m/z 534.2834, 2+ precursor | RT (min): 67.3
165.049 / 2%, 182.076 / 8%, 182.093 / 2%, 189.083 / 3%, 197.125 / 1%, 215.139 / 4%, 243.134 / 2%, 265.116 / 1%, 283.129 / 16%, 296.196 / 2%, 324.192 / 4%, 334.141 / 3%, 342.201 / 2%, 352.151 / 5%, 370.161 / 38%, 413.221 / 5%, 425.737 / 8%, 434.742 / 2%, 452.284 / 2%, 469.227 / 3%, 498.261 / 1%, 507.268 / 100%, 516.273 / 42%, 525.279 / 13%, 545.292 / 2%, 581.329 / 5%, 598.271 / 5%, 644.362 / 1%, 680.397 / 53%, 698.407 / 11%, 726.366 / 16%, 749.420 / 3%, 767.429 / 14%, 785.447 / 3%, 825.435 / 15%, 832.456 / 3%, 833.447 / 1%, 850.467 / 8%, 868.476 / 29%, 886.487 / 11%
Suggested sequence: EIVKEVSTY (very strong, 99%)
Modifications: none; Elemental formula: C48H78N10O17; Theoretical neutral mass: 1066.5546 Da; Precursor error: -2.2 ppm; Intensity explained: 58%; Bond coverage: 7 of 8; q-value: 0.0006; Precursor neutral mass: 1066.552 Da; Order not shown by the fragments: E1-I2
Peak assignments:
165.049 / 2% ?, 182.076 / 8% ?, 182.093 / 2% ?, 189.083 / 3% ?, 197.125 / 1% ?, 215.139 / 4% a2, 243.134 / 2% b2, 265.116 / 1% y2-H2O, 283.129 / 16% y2, 296.196 / 2% ?, 324.192 / 4% b3-H2O, 334.141 / 3% ?, 342.201 / 2% b3, 352.151 / 5% y3-H2O, 370.161 / 38% y3, 413.221 / 5% y7²⁺, 425.737 / 8% ?, 434.742 / 2% b8-H2O²⁺, 452.284 / 2% b4-H2O, 469.227 / 3% y4, 498.261 / 1% ?, 507.268 / 100% ?, 516.273 / 42% ?, 525.279 / 13% p-H2O²⁺, 545.292 / 2% ?, 581.329 / 5% b5-H2O, 598.271 / 5% y5, 644.362 / 1% ?, 680.397 / 53% b6-H2O, 698.407 / 11% b6, 726.366 / 16% y6, 749.420 / 3% ?, 767.429 / 14% b7-H2O, 785.447 / 3% b7, 825.435 / 15% y7, 832.456 / 3% ?, 833.447 / 1% ?, 850.467 / 8% ?, 868.476 / 29% b8-H2O, 886.487 / 11% b8

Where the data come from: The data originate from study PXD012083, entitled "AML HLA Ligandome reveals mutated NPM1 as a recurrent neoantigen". The specimen is from Homo sapiens. Experimental condition: material: peripheral blood mononuclear cells; clinical group: acute myeloid leukemia; extract: HLA-bound peptides (immunoprecipitation). No digest: the peptides were measured without adding a protease. Fragmentation used: CID.